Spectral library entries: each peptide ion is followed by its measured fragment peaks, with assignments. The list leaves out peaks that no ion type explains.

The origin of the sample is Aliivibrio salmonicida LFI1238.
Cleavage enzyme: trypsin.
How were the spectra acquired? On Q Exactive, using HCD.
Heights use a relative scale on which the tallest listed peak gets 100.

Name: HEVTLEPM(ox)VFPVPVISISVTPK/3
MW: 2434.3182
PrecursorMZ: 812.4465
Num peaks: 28
169.13 38 internal-PV-CO
197.13 32 internal-PV
201.12 8 internal-VT
215.14 12 internal-TL
244.17 11 y(2)
245.10 54 internal-PM(ox)
245.13 7 internal-FP
267.11 15 b(2)
310.21 14 internal-PVI
344.16 19 internal-PM(ox)V
345.21 7 y(3)
366.18 9 b(3)
403.71 18 b(7)++
467.22 6 b(4)
477.22 17 b(8)++
520.82 10 y(10)++
531.31 10 y(5)
580.31 17 b(5)
691.34 9 b(6)-H2O
709.35 100 b(6)
731.43 11 y(7)
844.51 14 y(8)
953.44 37 b(8)
1040.64 45 y(10)
1052.51 16 b(9)
1199.58 8 b(10)
1200.58 9 b(10) isotope
1236.76 51 y(12)
How sure: almost certain, 99%